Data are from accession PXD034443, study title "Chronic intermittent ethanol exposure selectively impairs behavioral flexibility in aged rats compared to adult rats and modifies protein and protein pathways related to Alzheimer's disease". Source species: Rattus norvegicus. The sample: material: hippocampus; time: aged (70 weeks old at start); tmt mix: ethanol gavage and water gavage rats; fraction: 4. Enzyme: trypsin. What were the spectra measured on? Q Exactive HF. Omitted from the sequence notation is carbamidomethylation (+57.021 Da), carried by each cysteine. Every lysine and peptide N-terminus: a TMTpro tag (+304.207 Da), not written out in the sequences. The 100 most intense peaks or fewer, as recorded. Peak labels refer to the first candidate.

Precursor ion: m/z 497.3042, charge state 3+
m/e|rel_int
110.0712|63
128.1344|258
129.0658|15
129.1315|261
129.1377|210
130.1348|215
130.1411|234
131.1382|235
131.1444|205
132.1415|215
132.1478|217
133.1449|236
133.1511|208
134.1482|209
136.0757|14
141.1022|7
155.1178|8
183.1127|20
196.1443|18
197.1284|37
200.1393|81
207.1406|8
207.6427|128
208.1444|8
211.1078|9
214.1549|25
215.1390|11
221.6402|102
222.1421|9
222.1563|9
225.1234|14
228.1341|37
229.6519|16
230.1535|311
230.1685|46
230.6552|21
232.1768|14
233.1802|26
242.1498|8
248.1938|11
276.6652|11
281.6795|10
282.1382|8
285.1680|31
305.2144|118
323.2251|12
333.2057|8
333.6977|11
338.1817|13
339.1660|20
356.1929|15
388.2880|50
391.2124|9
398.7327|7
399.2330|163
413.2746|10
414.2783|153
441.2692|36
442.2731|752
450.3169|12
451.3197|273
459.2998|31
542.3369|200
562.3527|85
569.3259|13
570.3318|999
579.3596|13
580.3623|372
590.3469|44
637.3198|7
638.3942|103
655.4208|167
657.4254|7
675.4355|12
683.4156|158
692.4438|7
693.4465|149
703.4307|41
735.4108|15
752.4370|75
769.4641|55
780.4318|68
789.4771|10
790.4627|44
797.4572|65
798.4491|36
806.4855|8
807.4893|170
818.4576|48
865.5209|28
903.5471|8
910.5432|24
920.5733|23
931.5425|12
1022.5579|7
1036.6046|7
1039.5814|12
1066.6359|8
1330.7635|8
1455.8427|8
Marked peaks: y1 = 451.3197, y2 = 580.3623, y3 = 693.4465, y4 = 807.4893, y5 = 920.5733, b1 = 442.2731, b1(2+) = 221.6402, b2 = 570.3318, b3 = 683.4156, b4 = 797.4572, b4(2+) = 399.2330, b5 = 910.5432, b6 = 1039.5814, y2-18 = 562.3527, y2-18(2+) = 281.6795, y3-18 = 675.4355, y4-18 = 789.4771, y4-17 = 790.4627, y5-17 = 903.5471, b2-18(2+) = 276.6652, b3-18(2+) = 333.2057, b3-17(2+) = 333.6977, b4-17 = 780.4318, b6-17 = 1022.5579, a1 = 414.2783, a2 = 542.3369, a3 = 655.4208, a4 = 769.4641, int. IN-28 = 200.1393, int. QI-28 = 214.1549, int. IN = 228.1341, int. QI = 242.1498, int. QIN = 356.1929, Imm-H = 110.0712, whole tag = 305.2144, reporter = 128.1344, reporter = 129.1315, reporter = 129.1377, reporter = 130.1348, reporter = 130.1411, reporter = 131.1382, reporter = 131.1444, reporter = 132.1415, reporter = 132.1478, reporter = 133.1449, reporter = 133.1511, reporter = 134.1482, b1(2+)+i = 222.1421
Rank 1: HQINIEK (confidence 99%)
Chemical formula: C54[13C]14H114N14[15N]4O18 | Monoisotopic mass: 1488.8910 Da | Backbone bonds with an ion: 6 of 6 | Source protein: Syntaxin-17 (Stx17, Q9Z158) | Residues: 35-41 | Taxon: Rattus norvegicus | Measured neutral mass: 1488.891 Da